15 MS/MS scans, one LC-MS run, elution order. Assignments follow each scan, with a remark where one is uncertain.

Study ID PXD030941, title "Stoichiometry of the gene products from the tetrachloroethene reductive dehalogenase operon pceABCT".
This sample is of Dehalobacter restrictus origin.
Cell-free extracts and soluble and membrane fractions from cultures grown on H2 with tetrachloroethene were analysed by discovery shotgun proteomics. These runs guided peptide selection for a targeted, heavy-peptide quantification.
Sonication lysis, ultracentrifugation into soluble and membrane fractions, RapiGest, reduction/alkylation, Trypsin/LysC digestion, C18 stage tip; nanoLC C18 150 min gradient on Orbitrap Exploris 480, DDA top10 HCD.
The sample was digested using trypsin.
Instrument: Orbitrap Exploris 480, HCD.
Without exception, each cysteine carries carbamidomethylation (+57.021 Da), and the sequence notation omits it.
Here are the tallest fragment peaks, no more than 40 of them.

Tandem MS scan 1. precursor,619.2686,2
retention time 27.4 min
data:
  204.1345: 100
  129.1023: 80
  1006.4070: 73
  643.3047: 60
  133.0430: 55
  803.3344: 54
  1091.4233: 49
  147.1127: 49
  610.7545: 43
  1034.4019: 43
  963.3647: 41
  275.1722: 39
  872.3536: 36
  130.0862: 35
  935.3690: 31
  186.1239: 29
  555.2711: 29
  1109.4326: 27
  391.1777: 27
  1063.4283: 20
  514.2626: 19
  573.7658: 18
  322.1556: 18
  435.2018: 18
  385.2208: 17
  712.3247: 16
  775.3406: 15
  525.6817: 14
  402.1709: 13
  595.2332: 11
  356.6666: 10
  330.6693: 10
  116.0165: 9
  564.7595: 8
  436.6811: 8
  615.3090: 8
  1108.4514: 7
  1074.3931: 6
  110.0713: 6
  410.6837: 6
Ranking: {"RVEEECCAGK": 0.99}
Mods: only the fixed ones
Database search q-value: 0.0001
From protein: Tryptophan--tRNA ligase (trpS, A0A857DHP7)
Order not shown by the fragments: R1-E3
Fragment annotation: 147.1127: y1, 204.1345: y2, 275.1722: y3, 435.2018: y4, 595.2332: y5, 385.2208: b3, 514.2626: b4, 643.3047: b5, 322.1556: b5++, 803.3344: b6, 402.1709: b6++, 963.3647: b7, 1034.4019: b8, 1091.4233: b9, 129.1023: y1-H2O, 130.0862: y1-NH3, 186.1239: y2-H2O, 1074.3931: b9-NH3, 615.3090: a5, 775.3406: a6, 935.3690: a7, 1006.4070: a8, 1063.4283: a9, 610.7545: precursor-NH3++, 133.0430: immonium C(cam)

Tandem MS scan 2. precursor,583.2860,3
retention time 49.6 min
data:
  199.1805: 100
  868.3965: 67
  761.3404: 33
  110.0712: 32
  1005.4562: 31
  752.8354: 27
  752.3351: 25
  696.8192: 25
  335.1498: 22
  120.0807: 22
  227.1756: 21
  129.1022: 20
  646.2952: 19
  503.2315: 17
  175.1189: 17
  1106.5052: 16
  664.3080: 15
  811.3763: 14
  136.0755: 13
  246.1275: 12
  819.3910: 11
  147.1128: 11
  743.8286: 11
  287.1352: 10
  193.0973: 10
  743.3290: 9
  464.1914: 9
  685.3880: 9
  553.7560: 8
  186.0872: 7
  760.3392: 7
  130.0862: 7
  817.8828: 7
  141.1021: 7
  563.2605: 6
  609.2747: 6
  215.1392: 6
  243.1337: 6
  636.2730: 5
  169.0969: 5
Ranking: {"LIETGQTHGFTVECR": 0.99}
Mods: only the fixed ones
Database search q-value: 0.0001
From protein: 3-dehydroquinate dehydratase (aroQ, A0A857DJM2)
Order not shown by the fragments: G5-Q6
Fragment annotation: 175.1189: y1, 335.1498: y2, 464.1914: y3, 563.2605: y4, 664.3080: y5, 811.3763: y6, 868.3965: y7, 1005.4562: y8, 503.2315: y8++, 1106.5052: y9, 553.7560: y9++, 646.2952: y11++, 696.8192: y12++, 761.3404: y13++, 817.8828: y14++, 227.1756: b2, 609.2747: y10-NH3++, 752.3351: y13-H2O++, 199.1805: a2, 186.0872: GQ internal, 215.1392: IE-CO internal, 243.1337: IE internal, 287.1352: TGQ internal, 110.0712: immonium H, 120.0807: immonium F, 752.8354: y13-H2O++ isotope

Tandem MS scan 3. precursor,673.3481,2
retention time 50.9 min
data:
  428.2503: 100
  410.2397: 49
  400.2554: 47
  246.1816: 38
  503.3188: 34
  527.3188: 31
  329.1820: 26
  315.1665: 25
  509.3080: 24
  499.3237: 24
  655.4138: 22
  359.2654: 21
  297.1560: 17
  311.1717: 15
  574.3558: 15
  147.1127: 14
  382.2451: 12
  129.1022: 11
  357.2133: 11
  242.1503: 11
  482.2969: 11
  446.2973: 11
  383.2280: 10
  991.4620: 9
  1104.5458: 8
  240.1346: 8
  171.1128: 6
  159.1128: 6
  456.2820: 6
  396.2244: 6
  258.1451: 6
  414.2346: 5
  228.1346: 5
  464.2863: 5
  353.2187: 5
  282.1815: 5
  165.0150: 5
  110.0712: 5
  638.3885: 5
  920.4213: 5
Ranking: {"LQIAQETINCR": 0.90}
Mods: only the fixed ones
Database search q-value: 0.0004
From protein: 3-phosphoshikimate 1-carboxyvinyltransferase (aroA, A0A857DH14)
Order not shown by the fragments: L1-Q2, Q5-R11
Fragment annotation: 920.4213: y7, 991.4620: y8, 1104.5458: y9, 242.1503: b2

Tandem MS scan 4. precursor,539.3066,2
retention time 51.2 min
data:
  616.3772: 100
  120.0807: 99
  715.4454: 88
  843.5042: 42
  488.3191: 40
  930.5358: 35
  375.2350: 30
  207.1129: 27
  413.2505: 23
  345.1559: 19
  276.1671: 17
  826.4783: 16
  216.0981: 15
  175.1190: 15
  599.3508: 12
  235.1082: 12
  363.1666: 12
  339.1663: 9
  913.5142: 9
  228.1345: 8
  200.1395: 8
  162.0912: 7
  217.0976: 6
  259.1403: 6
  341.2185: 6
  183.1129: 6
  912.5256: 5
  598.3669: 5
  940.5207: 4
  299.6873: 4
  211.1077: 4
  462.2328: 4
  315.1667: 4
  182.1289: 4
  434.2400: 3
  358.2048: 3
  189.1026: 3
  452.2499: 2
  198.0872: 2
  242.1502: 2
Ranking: {"FSQVQIVTR": 0.99}
Mods: none
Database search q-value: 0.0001
From protein: Beta sliding clamp (dnaN, A0A857DEU1)
Order not shown by the fragments: none
Fragment annotation: 175.1190: y1, 276.1671: y2, 375.2350: y3, 488.3191: y4, 616.3772: y5, 715.4454: y6, 843.5042: y7, 930.5358: y8, 235.1082: b2, 363.1666: b3, 462.2328: b4, 259.1403: y2-NH3, 358.2048: y3-NH3, 598.3669: y5-H2O, 599.3508: y5-NH3, 299.6873: y5-H2O++, 826.4783: y7-NH3, 413.2505: y7-H2O++, 912.5256: y8-H2O, 913.5142: y8-NH3, 217.0976: b2-H2O, 345.1559: b3-H2O, 207.1129: a2, 434.2400: a4, 198.0872: SQ-H2O internal, 200.1395: QV-CO internal, 216.0981: SQ internal, 228.1345: QV internal, 242.1502: QI internal, 315.1667: SQV internal, 341.2185: VQI internal, 120.0807: immonium F

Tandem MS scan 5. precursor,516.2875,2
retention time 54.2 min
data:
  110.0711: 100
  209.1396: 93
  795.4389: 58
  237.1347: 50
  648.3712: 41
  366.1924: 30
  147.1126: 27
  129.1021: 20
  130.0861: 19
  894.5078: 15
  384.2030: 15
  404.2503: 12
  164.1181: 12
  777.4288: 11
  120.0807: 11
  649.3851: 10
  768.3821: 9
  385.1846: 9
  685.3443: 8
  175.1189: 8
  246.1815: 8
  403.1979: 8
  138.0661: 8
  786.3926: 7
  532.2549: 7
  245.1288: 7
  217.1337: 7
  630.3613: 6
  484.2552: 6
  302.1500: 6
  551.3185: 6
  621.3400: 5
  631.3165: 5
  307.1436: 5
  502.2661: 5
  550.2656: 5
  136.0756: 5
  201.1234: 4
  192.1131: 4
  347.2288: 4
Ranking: {"HVFPFGTVK": 0.99}
Mods: none
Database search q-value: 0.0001
From protein: UPF0173 metal-dependent hydrolase GQ588_09280 (GQ588_09280, A0A857DJY8)
Order not shown by the fragments: none
Fragment annotation: 147.1126: y1, 246.1815: y2, 347.2288: y3, 404.2503: y4, 551.3185: y5, 648.3712: y6, 795.4389: y7, 894.5078: y8, 237.1347: b2, 384.2030: b3, 685.3443: b6, 786.3926: b7, 129.1021: y1-H2O, 130.0861: y1-NH3, 630.3613: y6-H2O, 777.4288: y7-H2O, 366.1924: b3-H2O, 768.3821: b7-H2O, 209.1396: a2, 201.1234: TV internal, 217.1337: FP-CO internal, 245.1288: FP internal, 302.1500: PFG internal, 403.1979: PFGT internal, 502.2661: PFGTV internal, 110.0711: immonium H, 120.0807: immonium F

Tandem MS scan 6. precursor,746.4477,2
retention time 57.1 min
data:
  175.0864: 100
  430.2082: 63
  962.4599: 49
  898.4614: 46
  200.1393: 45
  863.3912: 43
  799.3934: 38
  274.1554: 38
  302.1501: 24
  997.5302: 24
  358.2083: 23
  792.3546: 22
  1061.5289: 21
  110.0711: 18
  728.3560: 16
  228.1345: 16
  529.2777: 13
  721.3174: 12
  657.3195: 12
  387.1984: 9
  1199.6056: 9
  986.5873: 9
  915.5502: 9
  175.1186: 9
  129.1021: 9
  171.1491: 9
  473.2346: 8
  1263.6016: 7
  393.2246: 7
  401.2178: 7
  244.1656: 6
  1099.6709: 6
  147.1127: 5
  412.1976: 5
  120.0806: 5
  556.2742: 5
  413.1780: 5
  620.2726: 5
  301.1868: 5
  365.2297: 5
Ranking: {"LAAHLAPTLGSTLVK": 0.90}
Mods: none
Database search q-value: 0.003
From protein: Reductive dehalogenase (GQ588_10330, A0A857DKG8)
Order not shown by the fragments: L1-H4, P7-V14
Fragment annotation: 147.1127: y1, 915.5502: y9, 986.5873: y10, 1099.6709: y11, 393.2246: b4, 129.1021: y1-H2O, 365.2297: a4, 110.0711: immonium H

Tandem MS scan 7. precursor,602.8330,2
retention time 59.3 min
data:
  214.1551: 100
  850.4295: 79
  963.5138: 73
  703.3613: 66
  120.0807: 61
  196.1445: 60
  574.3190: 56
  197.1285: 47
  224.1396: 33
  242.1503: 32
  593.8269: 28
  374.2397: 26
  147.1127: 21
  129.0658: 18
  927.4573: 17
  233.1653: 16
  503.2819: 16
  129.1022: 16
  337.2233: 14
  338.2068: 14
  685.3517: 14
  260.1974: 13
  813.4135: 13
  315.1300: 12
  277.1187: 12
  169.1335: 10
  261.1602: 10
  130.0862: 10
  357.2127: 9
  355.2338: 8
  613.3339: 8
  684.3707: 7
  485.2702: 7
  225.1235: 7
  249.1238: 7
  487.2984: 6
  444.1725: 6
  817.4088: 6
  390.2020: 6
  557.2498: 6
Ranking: {"QILFEAENLK": 0.99}
Mods: none
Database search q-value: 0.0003
From protein: Serine--tRNA ligase (serS, A0A857DFW0)
Order not shown by the fragments: Q1-I2
Fragment annotation: 147.1127: y1, 260.1974: y2, 374.2397: y3, 503.2819: y4, 574.3190: y5, 703.3613: y6, 850.4295: y7, 963.5138: y8, 242.1503: b2, 355.2338: b3, 129.1022: y1-H2O, 130.0862: y1-NH3, 357.2127: y3-NH3, 224.1396: b2-H2O, 225.1235: b2-NH3, 337.2233: b3-H2O, 338.2068: b3-NH3, 485.2702: b4-NH3, 613.3339: b5-H2O, 684.3707: b6-H2O, 685.3517: b6-NH3, 813.4135: b7-H2O, 927.4573: b8-H2O, 214.1551: a2, 593.8269: precursor-H2O++, 233.1653: LF-CO internal, 249.1238: FE-CO internal, 261.1602: LF internal, 277.1187: FE internal, 315.1300: AEN internal, 390.2020: LFE internal, 444.1725: EAEN internal, 120.0807: immonium F

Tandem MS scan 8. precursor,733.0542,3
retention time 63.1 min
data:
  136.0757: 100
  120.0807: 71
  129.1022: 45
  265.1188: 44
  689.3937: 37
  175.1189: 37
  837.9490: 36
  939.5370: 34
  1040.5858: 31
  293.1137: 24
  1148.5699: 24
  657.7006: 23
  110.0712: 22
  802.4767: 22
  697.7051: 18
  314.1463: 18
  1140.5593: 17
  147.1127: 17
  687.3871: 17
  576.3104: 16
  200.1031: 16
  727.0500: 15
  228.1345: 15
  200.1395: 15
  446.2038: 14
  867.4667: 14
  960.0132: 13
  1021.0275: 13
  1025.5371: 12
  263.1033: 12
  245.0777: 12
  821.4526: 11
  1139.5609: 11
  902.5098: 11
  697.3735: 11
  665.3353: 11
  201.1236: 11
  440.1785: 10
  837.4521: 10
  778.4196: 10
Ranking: {"(-17.03)-QDVNVERPAGVFASALTAGRR": 0.90}
Mods: cyclisation to pyroglutamate on the N-terminus
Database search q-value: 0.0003
From protein: Indole-3-glycerol phosphate synthase (trpC, A0A857DIX1)
Order not shown by the fragments: Q1-D2, V3-N4, V5-R7, P8-V11, A13-R20
Fragment annotation: 175.1189: y1, 902.5098: y9, 687.3871: y14++, 657.7006: y19+++, 440.1785: b4, 1148.5699: b11, 821.4526: y16-NH3++, 727.0500: precursor-H2O+++, 228.1345: AGV internal, 120.0807: immonium F

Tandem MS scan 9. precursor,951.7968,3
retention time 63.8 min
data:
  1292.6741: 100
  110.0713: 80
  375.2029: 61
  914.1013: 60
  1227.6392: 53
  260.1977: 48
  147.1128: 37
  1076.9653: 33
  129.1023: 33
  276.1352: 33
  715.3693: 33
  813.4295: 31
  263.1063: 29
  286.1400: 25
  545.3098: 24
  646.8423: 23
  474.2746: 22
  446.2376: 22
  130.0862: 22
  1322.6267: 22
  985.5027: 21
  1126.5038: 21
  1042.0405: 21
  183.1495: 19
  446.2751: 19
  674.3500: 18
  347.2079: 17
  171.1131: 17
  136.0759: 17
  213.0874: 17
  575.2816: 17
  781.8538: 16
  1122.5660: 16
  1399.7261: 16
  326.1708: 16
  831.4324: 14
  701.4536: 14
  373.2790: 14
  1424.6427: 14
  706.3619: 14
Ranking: {"LPDGNNCLENTPVHPESYDVASAILK": 0.90}
Mods: only the fixed ones
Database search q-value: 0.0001
From protein: S1 RNA-binding domain-containing protein (GQ588_12010, A0A857DJ43)
Order not shown by the fragments: P2-D3, G4-C7, E9-T11, P12-V13, P15-D19, A21-A23
Fragment annotation: 147.1128: y1, 260.1977: y2, 373.2790: y3, 701.4536: y7, 1292.6741: y12, 646.8423: y12++, 715.3693: y13++, 813.4295: y15++, 985.5027: y18++, 1042.0405: y19++, 914.1013: y25+++, 326.1708: b3, 1424.6427: b13, 1076.9653: b19++, 1126.5038: b20++, 129.1023: y1-H2O, 130.0862: y1-NH3, 706.3619: y13-H2O++, 183.1495: a2, 171.1131: VA internal, 213.0874: PD internal, 286.1400: DVA internal, 110.0713: immonium H, 136.0759: immonium Y

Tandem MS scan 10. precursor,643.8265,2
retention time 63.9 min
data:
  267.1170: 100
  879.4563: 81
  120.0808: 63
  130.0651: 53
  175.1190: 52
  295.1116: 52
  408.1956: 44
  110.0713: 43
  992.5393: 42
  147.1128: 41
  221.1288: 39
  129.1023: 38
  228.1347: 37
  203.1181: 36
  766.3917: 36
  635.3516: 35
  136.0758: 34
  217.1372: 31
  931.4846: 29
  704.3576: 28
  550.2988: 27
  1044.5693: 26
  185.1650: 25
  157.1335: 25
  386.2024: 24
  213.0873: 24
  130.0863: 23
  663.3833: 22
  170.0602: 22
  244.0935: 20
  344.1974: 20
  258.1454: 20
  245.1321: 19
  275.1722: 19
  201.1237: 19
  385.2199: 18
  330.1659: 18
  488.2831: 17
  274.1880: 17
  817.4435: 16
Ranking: {"M(+15.99)FISELFQQK": 0.99}
Mods: oxidation on M1
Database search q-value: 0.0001
From protein: Methylenetetrahydrofolate reductase (metF, A0A857DI05)
Order not shown by the fragments: M1-F2, S4-E5, F7-Q8
Fragment annotation: 147.1128: y1, 275.1722: y2, 550.2988: y4, 663.3833: y5, 879.4563: y7, 992.5393: y8, 295.1116: b2, 408.1956: b3, 129.1023: y1-H2O, 130.0863: y1-NH3, 258.1454: y2-NH3, 385.2199: y3-H2O, 386.2024: y3-NH3, 344.1974: b3-CH4SO, 267.1170: a2, 201.1237: IS internal, 330.1659: ISE internal, 120.0808: immonium F

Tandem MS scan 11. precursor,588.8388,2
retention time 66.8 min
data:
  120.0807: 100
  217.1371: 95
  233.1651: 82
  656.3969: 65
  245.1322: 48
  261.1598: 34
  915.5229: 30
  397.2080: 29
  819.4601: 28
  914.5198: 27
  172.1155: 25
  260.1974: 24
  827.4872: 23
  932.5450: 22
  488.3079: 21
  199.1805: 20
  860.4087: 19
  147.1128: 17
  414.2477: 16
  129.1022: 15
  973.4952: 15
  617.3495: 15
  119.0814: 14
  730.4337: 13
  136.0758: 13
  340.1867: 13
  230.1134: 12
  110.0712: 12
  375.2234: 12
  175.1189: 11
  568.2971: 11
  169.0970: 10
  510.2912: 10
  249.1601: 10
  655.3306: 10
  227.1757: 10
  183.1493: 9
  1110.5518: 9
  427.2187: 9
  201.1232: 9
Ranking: {"MIIYPAIDLK": 0.99}
Mods: none
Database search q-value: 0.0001
From protein: 1-(5-phosphoribosyl)-5-[(5-phosphoribosylamino)methylideneamino] imidazole-4-carboxamide isomerase (hisA, A0A857DKV2)
Order not shown by the fragments: M1-I2, P5-A6
Fragment annotation: 147.1128: y1, 260.1974: y2, 375.2234: y3, 488.3079: y4, 656.3969: y6, 819.4601: y7, 932.5450: y8, 245.1322: b2, 129.1022: y1-H2O, 915.5229: y8-NH3, 217.1371: a2, 169.0970: PA internal, 199.1805: II-CO internal, 227.1757: II internal, 397.2080: PAID internal, 510.2912: PAIDL internal, 136.0758: immonium Y
Looks chimeric with: FLSPLEVELK (2+), giving 261.1598: b2, 617.3495: y5, 730.4337: y6, 827.4872: y7, 914.5198: y8

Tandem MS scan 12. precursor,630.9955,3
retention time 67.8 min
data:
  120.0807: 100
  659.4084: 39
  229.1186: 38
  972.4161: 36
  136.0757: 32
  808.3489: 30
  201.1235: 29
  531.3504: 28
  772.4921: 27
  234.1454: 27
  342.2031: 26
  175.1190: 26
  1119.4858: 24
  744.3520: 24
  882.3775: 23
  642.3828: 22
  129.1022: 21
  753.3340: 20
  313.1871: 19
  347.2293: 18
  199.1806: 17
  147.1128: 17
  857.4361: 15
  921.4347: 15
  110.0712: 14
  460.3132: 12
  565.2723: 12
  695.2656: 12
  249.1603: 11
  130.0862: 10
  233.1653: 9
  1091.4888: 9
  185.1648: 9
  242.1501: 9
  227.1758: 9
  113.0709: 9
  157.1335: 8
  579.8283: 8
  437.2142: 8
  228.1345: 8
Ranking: {"LYGHNTDGGGFIQALLSK": 0.90}
Mods: none
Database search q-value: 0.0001
From protein: Shikimate dehydrogenase (NADP(+)) (aroE, A0A857DGC5)
Order not shown by the fragments: L1-G10
Fragment annotation: 147.1128: y1, 234.1454: y2, 347.2293: y3, 460.3132: y4, 531.3504: y5, 659.4084: y6, 772.4921: y7, 972.4161: b10, 1119.4858: b11, 129.1022: y1-H2O, 130.0862: y1-NH3, 642.3828: y6-NH3, 249.1603: a2, 1091.4888: a11, 199.1806: LL-CO internal, 201.1235: LS internal, 227.1758: LL internal, 242.1501: IQ internal, 313.1871: IQA internal, 110.0712: immonium H, 120.0807: immonium F, 136.0757: immonium Y

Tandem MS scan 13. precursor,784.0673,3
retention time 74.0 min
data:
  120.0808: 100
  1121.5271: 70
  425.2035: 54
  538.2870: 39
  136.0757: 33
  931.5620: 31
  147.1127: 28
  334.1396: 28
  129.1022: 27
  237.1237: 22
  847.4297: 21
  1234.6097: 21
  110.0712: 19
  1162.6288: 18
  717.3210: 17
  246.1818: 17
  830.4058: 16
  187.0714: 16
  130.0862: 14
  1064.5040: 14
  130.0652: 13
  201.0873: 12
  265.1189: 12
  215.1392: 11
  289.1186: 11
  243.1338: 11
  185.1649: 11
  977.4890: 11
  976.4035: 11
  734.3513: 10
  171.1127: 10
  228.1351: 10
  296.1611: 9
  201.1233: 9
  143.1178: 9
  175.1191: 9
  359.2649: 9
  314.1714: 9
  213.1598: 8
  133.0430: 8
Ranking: {"LENGTNAEM(+15.99)VICAPFTALAALK": 0.60}
Fragment annotation: 147.1127: y1, 931.5620: y9, 1162.6288: y11, 243.1338: b2, 976.4035: b9, 129.1022: y1-H2O, 130.0862: y1-NH3, 215.1392: a2, 120.0808: immonium F, 133.0430: immonium C(cam)
Looks chimeric with: DAFLGSFLYEYSR (2+), giving 175.1191: y1, 187.0714: b2, 334.1396: b3, 717.3210: y5, 830.4058: y6, 1064.5040: y8, 1121.5271: y9, 1234.6097: y10

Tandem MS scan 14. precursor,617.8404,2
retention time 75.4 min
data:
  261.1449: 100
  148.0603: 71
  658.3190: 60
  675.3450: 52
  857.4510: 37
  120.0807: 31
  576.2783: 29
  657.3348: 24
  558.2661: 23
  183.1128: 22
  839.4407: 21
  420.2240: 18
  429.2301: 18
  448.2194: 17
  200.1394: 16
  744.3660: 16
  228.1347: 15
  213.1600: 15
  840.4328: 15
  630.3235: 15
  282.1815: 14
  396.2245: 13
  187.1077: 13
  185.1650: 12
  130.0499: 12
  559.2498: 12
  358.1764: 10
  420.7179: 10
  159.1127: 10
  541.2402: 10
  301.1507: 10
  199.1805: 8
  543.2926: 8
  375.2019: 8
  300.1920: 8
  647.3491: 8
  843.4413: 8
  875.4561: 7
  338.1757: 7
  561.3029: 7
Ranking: {"QVFSNVLSVLE": 0.99}
Mods: none
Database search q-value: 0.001
From protein: Adenylate kinase (adk, A0A857DFS7)
Order not shown by the fragments: Q1-V2, S4-N5, L7-S8
Fragment annotation: 148.0603: y1, 261.1449: y2, 228.1347: b2, 375.2019: b3, 576.2783: b5, 675.3450: b6, 875.4561: b8, 130.0499: y1-H2O, 429.2301: y4-H2O, 843.4413: y8-NH3, 358.1764: b3-NH3, 558.2661: b5-H2O, 559.2498: b5-NH3, 657.3348: b6-H2O, 658.3190: b6-NH3, 857.4510: b8-H2O, 200.1394: a2, 647.3491: a6, 159.1127: SV-CO internal, 185.1650: VL-CO internal, 187.1077: SV internal, 213.1600: VL internal, 282.1815: VLS-H2O internal, 300.1920: VLS internal, 301.1507: SNV internal, 448.2194: VFSN internal, 120.0807: immonium F

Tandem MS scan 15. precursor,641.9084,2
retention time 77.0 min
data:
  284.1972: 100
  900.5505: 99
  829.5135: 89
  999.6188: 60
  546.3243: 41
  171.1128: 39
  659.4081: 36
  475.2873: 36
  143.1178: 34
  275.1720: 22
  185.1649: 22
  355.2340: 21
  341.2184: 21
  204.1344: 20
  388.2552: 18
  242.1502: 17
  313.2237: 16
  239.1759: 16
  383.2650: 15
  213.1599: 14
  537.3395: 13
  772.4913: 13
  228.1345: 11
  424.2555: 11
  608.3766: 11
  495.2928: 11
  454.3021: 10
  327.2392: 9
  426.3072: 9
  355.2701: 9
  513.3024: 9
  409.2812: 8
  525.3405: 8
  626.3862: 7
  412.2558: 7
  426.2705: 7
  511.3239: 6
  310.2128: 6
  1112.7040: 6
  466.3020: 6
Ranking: {"GLIVAGLLASLAGK": 0.99}
Mods: none
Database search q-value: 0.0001
From protein: Aminotransferase class V-fold PLP-dependent enzyme (GQ588_14475, A0A857DK66)
Order not shown by the fragments: G1-L2, G13-K14
Fragment annotation: 204.1344: y2, 275.1720: y3, 388.2552: y4, 475.2873: y5, 546.3243: y6, 659.4081: y7, 772.4913: y8, 829.5135: y9, 900.5505: y10, 999.6188: y11, 1112.7040: y12, 171.1128: b2, 284.1972: b3, 383.2650: b4, 454.3021: b5, 511.3239: b6, 143.1178: a2, 355.2701: a4, 426.3072: a5, 185.1649: IV-CO internal, 213.1599: IV internal, 228.1345: VAG internal, 242.1502: AGL internal, 341.2184: IVAG internal, 355.2340: AGLL internal